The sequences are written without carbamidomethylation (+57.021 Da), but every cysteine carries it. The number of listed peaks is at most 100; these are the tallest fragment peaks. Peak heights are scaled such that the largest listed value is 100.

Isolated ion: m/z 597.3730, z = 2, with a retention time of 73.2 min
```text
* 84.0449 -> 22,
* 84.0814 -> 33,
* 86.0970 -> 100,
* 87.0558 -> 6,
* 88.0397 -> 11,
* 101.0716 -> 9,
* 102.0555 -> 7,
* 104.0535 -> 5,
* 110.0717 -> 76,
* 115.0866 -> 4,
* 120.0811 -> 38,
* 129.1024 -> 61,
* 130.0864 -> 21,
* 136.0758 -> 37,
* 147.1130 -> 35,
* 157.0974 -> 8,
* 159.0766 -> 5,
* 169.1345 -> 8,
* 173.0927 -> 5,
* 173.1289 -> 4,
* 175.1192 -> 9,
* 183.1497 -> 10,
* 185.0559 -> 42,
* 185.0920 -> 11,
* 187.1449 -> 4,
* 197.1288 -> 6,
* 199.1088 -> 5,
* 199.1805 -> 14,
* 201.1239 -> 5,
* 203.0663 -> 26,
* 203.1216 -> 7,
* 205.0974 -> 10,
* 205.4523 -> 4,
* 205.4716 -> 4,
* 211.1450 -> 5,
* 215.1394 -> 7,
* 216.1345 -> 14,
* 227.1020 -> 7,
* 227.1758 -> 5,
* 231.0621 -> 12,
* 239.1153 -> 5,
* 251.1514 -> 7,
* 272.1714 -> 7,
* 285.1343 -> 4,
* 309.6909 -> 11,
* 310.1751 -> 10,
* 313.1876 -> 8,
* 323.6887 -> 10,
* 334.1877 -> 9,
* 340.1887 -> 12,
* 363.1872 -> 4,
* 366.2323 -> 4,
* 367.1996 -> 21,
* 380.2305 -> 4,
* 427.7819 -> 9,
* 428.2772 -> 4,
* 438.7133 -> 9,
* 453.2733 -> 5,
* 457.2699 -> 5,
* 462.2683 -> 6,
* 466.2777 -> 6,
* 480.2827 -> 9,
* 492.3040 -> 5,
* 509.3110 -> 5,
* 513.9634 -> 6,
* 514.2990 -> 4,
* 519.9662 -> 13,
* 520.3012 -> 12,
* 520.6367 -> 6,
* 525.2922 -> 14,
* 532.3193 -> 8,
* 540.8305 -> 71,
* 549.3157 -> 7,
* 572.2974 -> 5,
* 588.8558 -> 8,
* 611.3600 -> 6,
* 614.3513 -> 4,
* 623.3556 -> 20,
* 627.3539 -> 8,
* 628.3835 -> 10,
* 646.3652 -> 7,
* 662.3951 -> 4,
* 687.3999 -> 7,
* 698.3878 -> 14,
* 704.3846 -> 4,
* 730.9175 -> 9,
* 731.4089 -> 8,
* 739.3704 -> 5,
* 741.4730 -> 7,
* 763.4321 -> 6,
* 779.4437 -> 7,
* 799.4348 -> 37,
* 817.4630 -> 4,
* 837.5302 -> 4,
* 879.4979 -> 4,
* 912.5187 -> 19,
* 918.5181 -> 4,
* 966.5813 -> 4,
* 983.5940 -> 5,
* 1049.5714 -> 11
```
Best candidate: IPELLSLRPR, confident, 99%
Modifications: none
Chemical formula: C54H96N16O14
Monoisotopic mass: 1192.7292 Da
Intensity explained: 25%
Bonds covered: 8 of 9
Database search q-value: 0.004
Observed mass: 1192.731 Da
Order not shown by the fragments: S6-L7
Labelled peaks: 175.1192: y1 | 272.1714: y2 | 428.2772: y3 | 628.3835: y5 | 741.4730: y6 | 427.7819: y7++ | 983.5940: y8 | 492.3040: y8++ | 540.8305: y9++ | 211.1450: b2 | 340.1887: b3 | 453.2733: b4 | 611.3600: y5-NH3 | 837.5302: y7-NH3 | 966.5813: y8-NH3 | 532.3193: y9-NH3++ | 183.1497: a2 | 588.8558: precursor-NH3++ | 84.0449: immonium E-H2O | 86.0970: immonium L/I | 102.0555: immonium E

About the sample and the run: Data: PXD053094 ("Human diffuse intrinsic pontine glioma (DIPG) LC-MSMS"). The sample was sourced from Homo sapiens. Recorded for this sample: material: anti-Flag immunoprecipitate from whole-cell lysate; extract: Flag affinity pull-down, SDS-PAGE gel bands. Proteins were digested with trypsin. Fragmentation: HCD; instrument: Q Exactive HF.